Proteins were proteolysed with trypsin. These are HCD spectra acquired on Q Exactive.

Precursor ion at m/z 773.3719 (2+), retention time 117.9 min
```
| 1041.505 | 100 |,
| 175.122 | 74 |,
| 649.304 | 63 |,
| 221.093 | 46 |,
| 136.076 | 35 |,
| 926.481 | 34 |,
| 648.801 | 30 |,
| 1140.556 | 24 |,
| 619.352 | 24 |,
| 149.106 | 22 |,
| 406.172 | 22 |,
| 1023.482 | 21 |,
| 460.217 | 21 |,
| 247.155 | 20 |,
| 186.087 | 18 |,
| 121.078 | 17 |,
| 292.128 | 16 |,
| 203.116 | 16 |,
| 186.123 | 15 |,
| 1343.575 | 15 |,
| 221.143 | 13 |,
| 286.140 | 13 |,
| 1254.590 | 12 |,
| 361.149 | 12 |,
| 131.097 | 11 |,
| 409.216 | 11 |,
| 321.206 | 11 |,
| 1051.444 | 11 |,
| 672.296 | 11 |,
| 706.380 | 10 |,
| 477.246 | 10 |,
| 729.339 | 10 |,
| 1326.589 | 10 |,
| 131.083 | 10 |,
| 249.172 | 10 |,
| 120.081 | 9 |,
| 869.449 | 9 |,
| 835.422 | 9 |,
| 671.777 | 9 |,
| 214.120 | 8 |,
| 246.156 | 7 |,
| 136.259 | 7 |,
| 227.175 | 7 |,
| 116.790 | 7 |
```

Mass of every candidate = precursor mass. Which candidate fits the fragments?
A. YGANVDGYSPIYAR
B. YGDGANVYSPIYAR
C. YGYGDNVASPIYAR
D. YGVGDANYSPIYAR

Answer: A (YGANVDGYSPIYAR).

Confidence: 99%
Peak assignments:
ion	m/z
imm Y	136.08
y1	175.12
int AN	186.09
int NV-CO	186.12
int NV	214.12
b2	221.09
y2	246.16
b3	292.13
b4	406.17
y3	409.22
y5	619.35
y6	706.38
y7	869.45
y8	926.48
y9-H2O	1023.48
y9	1041.51
y10	1140.56
y11	1254.59